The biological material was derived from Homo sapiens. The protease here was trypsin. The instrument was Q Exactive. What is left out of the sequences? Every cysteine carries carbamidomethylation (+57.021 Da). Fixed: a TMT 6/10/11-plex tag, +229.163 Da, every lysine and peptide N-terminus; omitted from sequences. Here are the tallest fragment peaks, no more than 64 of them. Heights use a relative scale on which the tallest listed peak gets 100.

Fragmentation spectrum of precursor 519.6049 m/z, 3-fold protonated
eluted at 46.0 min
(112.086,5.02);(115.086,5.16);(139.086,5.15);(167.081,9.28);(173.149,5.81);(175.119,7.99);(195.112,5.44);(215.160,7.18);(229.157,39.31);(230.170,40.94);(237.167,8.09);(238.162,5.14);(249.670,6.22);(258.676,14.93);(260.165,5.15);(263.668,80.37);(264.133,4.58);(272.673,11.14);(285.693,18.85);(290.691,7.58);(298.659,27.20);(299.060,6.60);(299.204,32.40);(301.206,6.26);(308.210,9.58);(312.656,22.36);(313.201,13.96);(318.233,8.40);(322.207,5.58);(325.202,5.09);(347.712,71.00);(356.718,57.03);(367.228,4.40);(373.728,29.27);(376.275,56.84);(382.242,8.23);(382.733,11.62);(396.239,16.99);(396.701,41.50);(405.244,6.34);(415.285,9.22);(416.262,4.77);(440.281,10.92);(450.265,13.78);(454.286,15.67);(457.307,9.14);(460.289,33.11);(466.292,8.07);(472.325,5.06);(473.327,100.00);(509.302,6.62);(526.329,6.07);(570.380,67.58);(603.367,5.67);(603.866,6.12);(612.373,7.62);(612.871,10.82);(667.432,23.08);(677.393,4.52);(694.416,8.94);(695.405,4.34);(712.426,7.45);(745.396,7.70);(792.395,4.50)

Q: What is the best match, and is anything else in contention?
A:
1. ARS(ph)VS(ph)PPPK - 99%

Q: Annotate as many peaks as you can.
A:
473.327	y2
263.668	b3-H3PO4++
570.380	y3
376.275	y1
396.701	b5-H3PO4++
230.170	cleaved tag
229.157	b2++
667.432	y4
312.656	b3++
285.693	y3++
313.201	b4-H3PO4++
440.281	b2-NH3
457.307	b2
237.167	y2++
301.206	b1
526.329	b3-H3PO4
195.112	internal PP
112.086	imm. R-NH3
792.395	b5-H3PO4

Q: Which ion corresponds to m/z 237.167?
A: That peak, m/z 237.167, is y2++: the last 2 residues (PK), charge 2+.

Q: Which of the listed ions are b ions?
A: b1, b2 and b3.

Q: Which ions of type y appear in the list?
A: y1, y2, y3 and y4.